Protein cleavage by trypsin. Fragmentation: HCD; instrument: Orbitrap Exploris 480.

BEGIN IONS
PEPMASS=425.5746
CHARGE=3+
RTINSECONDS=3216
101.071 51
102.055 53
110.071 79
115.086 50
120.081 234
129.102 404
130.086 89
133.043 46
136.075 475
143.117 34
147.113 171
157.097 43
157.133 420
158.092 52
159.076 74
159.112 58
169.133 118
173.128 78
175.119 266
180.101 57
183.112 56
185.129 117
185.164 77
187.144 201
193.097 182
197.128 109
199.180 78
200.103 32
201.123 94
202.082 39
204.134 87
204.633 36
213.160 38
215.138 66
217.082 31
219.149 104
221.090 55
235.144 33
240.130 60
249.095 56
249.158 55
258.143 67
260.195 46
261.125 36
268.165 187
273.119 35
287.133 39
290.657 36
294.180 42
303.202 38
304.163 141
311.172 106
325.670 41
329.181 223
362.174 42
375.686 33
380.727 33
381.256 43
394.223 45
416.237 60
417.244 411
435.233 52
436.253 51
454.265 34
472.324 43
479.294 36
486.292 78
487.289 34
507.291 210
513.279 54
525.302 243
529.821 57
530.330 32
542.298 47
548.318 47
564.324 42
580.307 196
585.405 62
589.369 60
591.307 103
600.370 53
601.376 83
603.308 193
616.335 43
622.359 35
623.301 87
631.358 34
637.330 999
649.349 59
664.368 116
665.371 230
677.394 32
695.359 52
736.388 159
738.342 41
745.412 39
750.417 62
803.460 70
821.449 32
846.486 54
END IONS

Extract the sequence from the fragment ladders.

Precursor m/z 425.5746 at 3+ works out to 1273.702 Da neutral mass.

y series, read from the C-terminus, beginning at water plus a proton (19.018):
y1 175.119: +156.101 = R
y2 304.163: +129.044 = E
y3 417.244: +113.081 = L/I
y4 580.307: +163.063 = Y
y5 637.330: +57.023 = G
y6 750.417: +113.087 = L/I
y7 821.449: +71.032 = A
The whole peptide (MH+) lies 453.26 above the last y ion, matching a stretch that the mass alone does not identify

b series | from N-terminus | start H+ (1.007):
b2 258.143: +257.136 = a gap consistent with A + W, or E + K, or R + T
b4 454.265: +196.122 = a gap consistent with P + V
b5 525.302: +71.037 = A

Putting the steps together: [257.136 Da][196.122 Da]ALGYLER. This is not a full sequence. Mass does not tell L from I, so L stands for either.

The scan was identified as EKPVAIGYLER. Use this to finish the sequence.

257.136 Da is EK, whose residues add up to 257.138.
196.122 Da is PV, whose residues add up to 196.121.
Whole peptide: calculated 1273.703 Da, measured 1273.702.

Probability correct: 99%
Annotation:
ion	m/z
y5	637.330
imm. Y	136.075
y3	417.244
y1	175.119
b5	525.302
b5-H2O	507.291
y4	580.307
internal-PVA	268.165
y2	304.163
b2	258.143
y6	750.417
a1	102.055
y1-NH3	158.092
b4-H2O	436.253
y2-NH3	287.133
y4^2	290.657
b4	454.265
b7-H2O	677.394
y7	821.449